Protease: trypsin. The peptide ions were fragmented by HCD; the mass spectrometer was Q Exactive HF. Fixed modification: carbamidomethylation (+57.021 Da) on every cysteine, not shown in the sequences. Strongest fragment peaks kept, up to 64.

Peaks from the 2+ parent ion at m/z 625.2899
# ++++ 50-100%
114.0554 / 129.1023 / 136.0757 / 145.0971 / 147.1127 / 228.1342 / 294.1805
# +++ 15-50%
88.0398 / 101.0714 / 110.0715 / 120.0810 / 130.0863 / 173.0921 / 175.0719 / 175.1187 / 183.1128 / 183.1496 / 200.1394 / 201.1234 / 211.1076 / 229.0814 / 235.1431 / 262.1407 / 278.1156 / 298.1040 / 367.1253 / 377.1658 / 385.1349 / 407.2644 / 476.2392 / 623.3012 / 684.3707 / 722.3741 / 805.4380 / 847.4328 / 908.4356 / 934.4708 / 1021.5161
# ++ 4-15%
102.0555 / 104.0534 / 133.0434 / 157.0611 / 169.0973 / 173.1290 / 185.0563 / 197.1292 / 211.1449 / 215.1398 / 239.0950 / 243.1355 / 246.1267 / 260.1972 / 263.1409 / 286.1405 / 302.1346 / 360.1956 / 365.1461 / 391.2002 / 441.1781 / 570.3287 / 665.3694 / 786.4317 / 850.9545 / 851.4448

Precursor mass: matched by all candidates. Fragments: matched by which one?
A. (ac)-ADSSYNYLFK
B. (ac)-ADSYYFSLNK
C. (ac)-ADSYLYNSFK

A, (ac)-ADSSYNYLFK. Matched b and y ions per candidate: 9 for A, 5 for B and 6 for C.

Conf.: 99%
Identified fragments: 88.04 = imm. D; 114.06 = b1; 120.08 = imm. F; 129.10 = y1-18; 130.09 = y1-17; 136.08 = imm. Y; 147.11 = y1; 229.08 = b2; 294.18 = y2; 298.10 = b3-18; 365.15 = int(SYN); 385.13 = b4-18; 391.20 = int(NYL); 407.26 = y3; 441.18 = int(YNY); 570.33 = y4; 684.37 = y5; 847.43 = y6; 934.47 = y7